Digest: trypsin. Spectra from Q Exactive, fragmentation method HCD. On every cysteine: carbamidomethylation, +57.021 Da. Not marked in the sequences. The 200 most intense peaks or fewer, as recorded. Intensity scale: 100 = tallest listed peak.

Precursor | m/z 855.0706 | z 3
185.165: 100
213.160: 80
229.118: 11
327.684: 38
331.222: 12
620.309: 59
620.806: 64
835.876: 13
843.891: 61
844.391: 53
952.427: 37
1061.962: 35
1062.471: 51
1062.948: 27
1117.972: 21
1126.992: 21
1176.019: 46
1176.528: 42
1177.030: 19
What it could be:
1. VIVEGYTDSTGSDSYNQSLSERR, probability 0.60
2. something else, probability 0.40
Fragment ions:
331.222	y2 +RR
620.309	y10++
843.891	y15++
1061.962	y19++
1176.019	y21++ +VE
213.160	b2 +VI
1117.972	y20-NH3++
185.165	a2
229.118	internal VE
620.806	y10++ M+1
844.391	y15++ M+1
1062.471	y19++ M+1
1176.528	y21++ M+1
1177.030	y21++ M+2